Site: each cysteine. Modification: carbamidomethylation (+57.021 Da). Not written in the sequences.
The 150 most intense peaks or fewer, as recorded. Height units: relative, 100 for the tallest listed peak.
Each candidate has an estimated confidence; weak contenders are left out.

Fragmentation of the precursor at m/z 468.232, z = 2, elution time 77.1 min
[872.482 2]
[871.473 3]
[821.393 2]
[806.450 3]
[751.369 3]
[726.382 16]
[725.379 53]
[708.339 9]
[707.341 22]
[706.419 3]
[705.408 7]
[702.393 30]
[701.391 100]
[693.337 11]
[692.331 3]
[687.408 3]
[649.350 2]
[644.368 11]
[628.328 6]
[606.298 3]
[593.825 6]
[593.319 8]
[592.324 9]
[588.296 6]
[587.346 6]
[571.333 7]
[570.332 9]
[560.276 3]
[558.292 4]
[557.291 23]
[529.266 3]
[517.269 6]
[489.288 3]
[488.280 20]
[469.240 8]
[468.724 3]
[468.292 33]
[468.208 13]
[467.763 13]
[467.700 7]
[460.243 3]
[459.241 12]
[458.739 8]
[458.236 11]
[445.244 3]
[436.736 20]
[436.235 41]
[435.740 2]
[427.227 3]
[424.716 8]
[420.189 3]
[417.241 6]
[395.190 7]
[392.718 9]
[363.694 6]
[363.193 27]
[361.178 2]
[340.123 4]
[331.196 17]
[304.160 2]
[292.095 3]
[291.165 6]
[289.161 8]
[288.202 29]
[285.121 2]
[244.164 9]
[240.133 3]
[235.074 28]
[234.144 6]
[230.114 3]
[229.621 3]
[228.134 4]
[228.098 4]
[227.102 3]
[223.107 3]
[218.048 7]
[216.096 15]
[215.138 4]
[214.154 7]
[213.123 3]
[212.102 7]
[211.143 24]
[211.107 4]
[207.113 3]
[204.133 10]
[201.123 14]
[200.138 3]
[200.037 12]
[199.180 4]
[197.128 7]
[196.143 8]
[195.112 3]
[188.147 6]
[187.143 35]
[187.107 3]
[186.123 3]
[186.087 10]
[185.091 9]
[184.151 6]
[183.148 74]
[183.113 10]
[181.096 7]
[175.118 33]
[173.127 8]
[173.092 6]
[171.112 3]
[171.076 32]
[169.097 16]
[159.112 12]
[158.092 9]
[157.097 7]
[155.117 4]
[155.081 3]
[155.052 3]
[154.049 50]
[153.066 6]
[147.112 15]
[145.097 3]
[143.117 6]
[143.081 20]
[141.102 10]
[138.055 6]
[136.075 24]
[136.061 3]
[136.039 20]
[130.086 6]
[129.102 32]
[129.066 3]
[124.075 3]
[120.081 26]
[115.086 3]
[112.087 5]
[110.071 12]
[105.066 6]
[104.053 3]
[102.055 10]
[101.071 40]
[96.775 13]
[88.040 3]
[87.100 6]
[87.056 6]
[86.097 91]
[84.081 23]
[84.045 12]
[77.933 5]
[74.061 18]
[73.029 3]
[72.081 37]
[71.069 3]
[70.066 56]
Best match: SM(+15.99)GGVAELR
Confidence in the match: very high
Elemental formula: C37H66N12O14S | Theoretical neutral mass: 934.4542 Da | Share of listed intensity explained: 31% | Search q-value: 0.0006 | Neutral mass: 934.449 Da | Order not shown by the fragments: none
Peak assignments: imm(V) = 72.081; imm(E-H2O) = 84.045; imm(L/I) = 86.097; imm(L/I) M+1 = 87.100; imm(E) = 102.055; imm(M) = 104.053; imm(R-NH3) = 112.087; y1-NH3 = 158.092; b2-CH4SO = 171.076; y1 = 175.118; b3-CH4SO = 228.098; internal-GVA = 228.134; b2 = 235.074; y2 = 288.202; b3 = 292.095; y8-CH4SO++ = 392.718; y3 = 417.241; y8++ = 424.716; p-CH4SO++ = 436.235; p-CH4SO++ M+1 = 436.736; y4 = 488.280; y4 M+1 = 489.288; y5 = 587.346; y6 = 644.368; y7 = 701.391; y7 M+1 = 702.393

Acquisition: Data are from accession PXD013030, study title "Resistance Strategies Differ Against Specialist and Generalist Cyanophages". Conditions of this sample: organism: Synechococcus; treatment: cyanophage infection. The protein sample was treated with trypsin for digestion. Which instrument and fragmentation? Q Exactive and HCD.